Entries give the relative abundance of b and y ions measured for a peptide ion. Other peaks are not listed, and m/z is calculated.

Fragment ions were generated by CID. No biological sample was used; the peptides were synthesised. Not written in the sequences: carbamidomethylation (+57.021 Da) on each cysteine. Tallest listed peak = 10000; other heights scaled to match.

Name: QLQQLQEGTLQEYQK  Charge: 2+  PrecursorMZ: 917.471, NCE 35
	275.1714 233 "y2"
	370.2085 891 "b3"
	438.2347 1772 "y3"
	455.2375 63 "y7(2+)"
	483.7482 136 "y8(2+)"
	498.2671 329 "b4"
	548.2695 29 "y9(2+)"
	567.2773 3611 "y4"
	611.3511 1233 "b5"
	612.2988 248 "y10(2+)"
	668.8408 95 "y11(2+)"
	695.3359 3914 "y5"
	732.8701 629 "y12(2+)"
	739.4097 790 "b6"
	796.8994 1373 "y13(2+)"
	808.4199 2791 "y6"
	853.4414 656 "y14(2+)"
	868.4523 1569 "b7"
	909.4677 10000 "y7"
	925.4738 69 "b8"
	966.4891 7124 "y8"
	1026.5215 745 "b9"
	1095.5317 5903 "y9"
	1139.6055 1204 "b10"
	1223.5902 5317 "y10"
	1267.6641 1206 "b11"
	1336.6743 2329 "y11"
	1396.7067 940 "b12"
	1464.7329 1268 "y12"
	1559.7700 689 "b13"
	1592.7915 445 "y13"
	1687.8286 464 "b14"
	1705.8755 18 "y14"

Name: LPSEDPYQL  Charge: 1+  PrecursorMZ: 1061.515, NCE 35
	298.1761 6 "b3"
	423.2238 234 "y3"
	427.2187 266 "b4"
	520.2766 6719 "y4"
	542.2457 6719 "b5"
	635.3035 1743 "y5"
	639.2985 232 "b6"
	764.3461 274 "y6"
	802.3618 3455 "b7"
	851.3781 565 "y7"
	930.4203 10000 "b8"
	948.4309 4087 "y8"

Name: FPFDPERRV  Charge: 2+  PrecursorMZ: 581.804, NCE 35
	245.1284 553 "b2"
	274.1874 348 "y2"
	328.6956 5947 "y5(2+)"
	386.2090 1022 "y6(2+)"
	392.1969 282 "b3"
	430.2885 2764 "y3"
	445.2138 29 "b7(2+)"
	459.7432 370 "y7(2+)"
	507.2238 10000 "b4"
	508.2696 2900 "y8(2+)"
	523.2643 1971 "b8(2+)"
	559.3311 499 "y4"
	604.2766 51 "b5"
	656.3839 7900 "y5"
	733.3192 3286 "b6"
	771.4108 426 "y6"
	889.4203 138 "b7"
	918.4792 145 "y7"
	1015.5320 8 "y8"

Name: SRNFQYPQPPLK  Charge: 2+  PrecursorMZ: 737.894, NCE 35
	244.1404 76 "b2"
	260.1969 137 "y2"
	340.2105 34 "y6(2+)"
	357.2496 734 "y3"
	358.1833 134 "b3"
	454.3024 5596 "y4"
	505.2518 261 "b4"
	511.2462 345 "b8(2+)"
	559.3057 14 "y9(2+)"
	559.7725 276 "b9(2+)"
	582.3610 101 "y5"
	608.2989 357 "b10(2+)"
	616.3271 102 "y10(2+)"
	633.3104 1129 "b5"
	664.8409 341 "b11(2+)"
	679.4138 2301 "y6"
	694.3777 186 "y11(2+)"
	796.3737 2793 "b6"
	842.4771 998 "y7"
	893.4265 272 "b7"
	970.5356 128 "y8"
	1021.4850 10000 "b8"
	1117.6040 193 "y9"
	1118.5377 373 "b9"
	1215.5906 57 "b10"
	1231.6470 359 "y10"
	1328.6746 754 "b11"

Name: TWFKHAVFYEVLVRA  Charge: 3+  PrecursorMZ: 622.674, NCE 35
	246.1561 901 "y2"
	279.1921 105 "y5(2+)"
	282.1525 141 "b4(2+)"
	288.1343 3105 "b2"
	343.7134 119 "y6(2+)"
	345.2245 3308 "y3"
	386.2005 597 "b6(2+)"
	425.2451 526 "y7(2+)"
	435.7347 2344 "b7(2+)"
	458.3085 7158 "y4"
	498.7793 1450 "y8(2+)"
	509.2689 6003 "b8(2+)"
	548.3135 715 "y9(2+)"
	557.3770 9227 "y5"
	563.2977 1131 "b4"
	590.8005 7354 "b9(2+)"
	652.3615 850 "y11(2+)"
	655.3218 4180 "b10(2+)"
	686.4196 7377 "y6"
	700.3566 143 "b5"
	704.8561 4641 "b11(2+)"
	716.4090 1138 "y12(2+)"
	761.3981 6101 "b12(2+)"
	771.3937 1053 "b6"
	789.9432 10000 "y13(2+)"
	810.9323 821 "b13(2+)"
	849.4828 5379 "y7"
	870.4621 2635 "b7"
	882.9828 278 "y14(2+)"
	888.9828 1063 "b14(2+)"
	996.5513 3571 "y8"
	1017.5305 1426 "b8"
	1095.6198 319 "y9"
	1166.6569 99 "y10"
	1180.5939 409 "b9"
	1303.7157 91 "y11"
	1309.6365 155 "b10"
	1408.7048 15 "b11"

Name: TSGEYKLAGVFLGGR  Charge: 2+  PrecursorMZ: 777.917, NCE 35
	232.1404 155 "y2"
	246.1084 165 "b3"
	289.1619 872 "y3"
	353.2057 197 "y7(2+)"
	375.1510 1075 "b4"
	390.2003 426 "b7(2+)"
	402.2459 747 "y4"
	445.2664 151 "y9(2+)"
	454.2296 163 "b9(2+)"
	509.3138 539 "y10(2+)"
	538.2144 1530 "b5"
	549.3143 3125 "y5"
	577.2980 289 "b11(2+)"
	590.8455 2839 "y11(2+)"
	648.3828 1752 "y6"
	655.3668 1198 "y12(2+)"
	662.3508 641 "b13(2+)"
	666.3093 1410 "b6"
	683.8775 3020 "y13(2+)"
	690.8615 350 "b14(2+)"
	705.4042 7695 "y7"
	727.3936 1301 "y14(2+)"
	776.4413 32 "y8"
	850.4305 3013 "b8"
	889.5254 10000 "y9"
	907.4520 793 "b9"
	1006.5204 1820 "b10"
	1017.6204 4092 "y10"
	1153.5887 714 "b11"
	1180.6837 2456 "y11"
	1266.6729 659 "b12"
	1309.7263 105 "y12"
	1323.6943 216 "b13"
	1366.7478 254 "y13"
	1380.7158 308 "b14"

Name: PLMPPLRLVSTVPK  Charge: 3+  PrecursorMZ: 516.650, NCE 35
	147.1128 7 "y1"
	172.1206 3 "y3(2+)"
	211.1441 1781 "b2"
	244.1656 710 "y2"
	342.1846 658 "b3"
	343.2340 141 "y3"
	403.2413 145 "b7(2+)"
	439.2374 36 "b4"
	444.2816 22 "y4"
	459.7833 99 "b8(2+)"
	509.3175 119 "b9(2+)"
	531.3137 120 "y5"
	536.2901 21 "b5"
	552.8336 43 "b10(2+)"
	555.3557 184 "y10(2+)"
	603.8821 4795 "y11(2+)"
	630.3821 53 "y6"
	649.3742 24 "b6"
	652.8916 68 "b12(2+)"
	669.4023 10000 "y12(2+)"
	701.4180 27 "b13(2+)"
	725.9443 1863 "y13(2+)"
	743.4662 30 "y7"
	805.4753 14 "b7"
	899.5673 9 "y8"
	918.5593 12 "b8"
	1012.6514 3 "y9"
	1017.6277 17 "b9"
	1104.6598 6 "b10"
	1109.7041 19 "y10"
	1205.7075 39 "b11"
	1206.7568 29 "y11"
	1304.7759 5 "b12"

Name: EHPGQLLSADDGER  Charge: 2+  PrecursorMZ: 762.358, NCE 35
	267.1088 1027 "b2"
	304.1616 21 "y2"
	361.1830 1895 "y3"
	364.1616 55 "b3"
	375.1566 21 "y7(2+)"
	388.2085 10 "b7(2+)"
	421.1830 59 "b4"
	431.6987 21 "y8(2+)"
	431.7245 21 "b8(2+)"
	467.2431 47 "b9(2+)"
	476.2100 1621 "y4"
	488.2407 15 "y9(2+)"
	549.2416 147 "b5"
	552.2700 59 "y10(2+)"
	580.7808 45 "y11(2+)"
	582.2700 25 "b11(2+)"
	591.2369 546 "y5"
	629.3071 10000 "y12(2+)"
	662.2740 1514 "y6"
	662.3256 1514 "b6"
	675.3021 82 "b13(2+)"
	697.8366 779 "y13(2+)"
	749.3060 2029 "y7"
	775.4097 489 "b7"
	862.3901 2228 "y8"
	862.4418 2228 "b8"
	933.4789 171 "b9"
	975.4742 1219 "y9"
	1048.5059 748 "b10"
	1103.5327 251 "y10"
	1160.5542 503 "y11"
	1163.5327 718 "b11"
	1257.6069 8550 "y12"
	1349.5968 165 "b13"

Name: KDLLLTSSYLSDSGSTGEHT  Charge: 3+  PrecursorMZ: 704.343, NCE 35
	222.0979 47 "y4(2+)"
	244.1292 285 "b2"
	257.1244 745 "y2"
	292.1943 64 "b5(2+)"
	316.1377 191 "y6(2+)"
	357.2133 520 "b3"
	386.1670 570 "y3"
	386.2342 570 "b7(2+)"
	388.1645 524 "y8(2+)"
	429.7502 176 "b8(2+)"
	443.1885 5103 "y4"
	445.6779 718 "y9(2+)"
	470.2973 2581 "b4"
	489.1940 1705 "y10(2+)"
	511.2819 2004 "b9(2+)"
	544.2361 3975 "y5"
	545.7360 3123 "y11(2+)"
	567.8239 5664 "b10(2+)"
	583.3813 5635 "b5"
	611.3399 4563 "b11(2+)"
	627.2676 1300 "y12(2+)"
	631.2682 5469 "y6"
	668.8534 9478 "b12(2+)"
	684.4291 4539 "b6"
	688.2897 10000 "y7"
	712.3694 5596 "b13(2+)"
	714.2997 1096 "y14(2+)"
	740.8801 2834 "b14(2+)"
	764.8235 3940 "y15(2+)"
	771.4611 1597 "b7"
	775.3217 8535 "y8"
	784.3961 3857 "b15(2+)"
	821.3655 1981 "y16(2+)"
	834.9200 4795 "b16(2+)"
	858.4931 1665 "b8"
	863.4307 1515 "b17(2+)"
	877.9076 438 "y17(2+)"
	890.3486 5850 "y9"
	927.9520 3726 "b18(2+)"
	934.4496 374 "y18(2+)"
	977.3807 8491 "y10"
	991.9631 508 "y19(2+)"
	996.4814 2280 "b19(2+)"
	1021.5565 5415 "b9"
	1090.4647 1525 "y11"
	1134.6405 3743 "b10"
	1221.6725 1077 "b11"
	1253.5281 147 "y12"
	1336.6995 395 "b12"
	1340.5601 37 "y13"
	1423.7314 44 "b13"
	1427.5922 6 "y14"
	1480.7529 27 "b14"
	1528.6398 23 "y15"